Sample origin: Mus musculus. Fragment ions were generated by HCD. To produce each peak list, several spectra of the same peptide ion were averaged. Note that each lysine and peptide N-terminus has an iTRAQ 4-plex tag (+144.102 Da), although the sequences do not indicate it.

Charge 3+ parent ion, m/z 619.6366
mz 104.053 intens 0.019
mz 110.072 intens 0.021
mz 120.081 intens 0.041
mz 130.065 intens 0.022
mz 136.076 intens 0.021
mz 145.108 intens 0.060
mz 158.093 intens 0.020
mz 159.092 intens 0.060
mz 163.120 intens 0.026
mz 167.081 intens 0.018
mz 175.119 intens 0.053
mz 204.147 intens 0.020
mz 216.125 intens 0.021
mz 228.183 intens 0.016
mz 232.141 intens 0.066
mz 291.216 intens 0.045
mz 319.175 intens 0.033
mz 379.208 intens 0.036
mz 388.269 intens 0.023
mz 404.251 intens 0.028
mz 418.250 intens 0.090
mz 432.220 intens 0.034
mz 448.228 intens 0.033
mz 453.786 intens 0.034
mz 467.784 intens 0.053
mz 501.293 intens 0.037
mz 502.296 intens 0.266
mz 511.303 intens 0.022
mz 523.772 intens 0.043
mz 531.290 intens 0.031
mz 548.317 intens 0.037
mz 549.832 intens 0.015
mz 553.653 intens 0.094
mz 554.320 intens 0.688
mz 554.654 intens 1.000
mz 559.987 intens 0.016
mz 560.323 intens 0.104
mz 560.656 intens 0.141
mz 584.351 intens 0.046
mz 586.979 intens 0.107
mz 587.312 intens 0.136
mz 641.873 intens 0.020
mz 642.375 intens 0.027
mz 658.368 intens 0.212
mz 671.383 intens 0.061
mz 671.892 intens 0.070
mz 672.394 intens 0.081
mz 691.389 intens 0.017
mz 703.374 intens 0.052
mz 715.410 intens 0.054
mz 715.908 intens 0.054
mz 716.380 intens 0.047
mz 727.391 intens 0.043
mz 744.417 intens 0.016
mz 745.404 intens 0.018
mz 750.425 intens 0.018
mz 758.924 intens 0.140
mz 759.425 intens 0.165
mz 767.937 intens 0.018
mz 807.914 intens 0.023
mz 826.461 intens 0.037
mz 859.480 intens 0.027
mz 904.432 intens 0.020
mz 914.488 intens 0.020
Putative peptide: SSPFKVS(ph)PLS(ph)FGR 98%
Mods: phosphorylation on S7 and phosphorylation on S10
Protein's organism: Mus musculus
Residues whose order the peaks leave open: P3-K5, S7-S10, F11-G12
Annotated peaks:
mz,ion
502.296,b7-H3PO4²⁺
658.368,y6-H3PO4
587.312,parent-H3PO4³⁺ M+1
586.979,parent-H3PO4³⁺
418.250,b5²⁺
232.141,b1
145.108,tag ion
467.784,b6²⁺
175.119,y1
120.081,imm. F
379.208,y3
448.228,y4-H3PO4
319.175,b2
204.147,a1
158.093,y1-NH3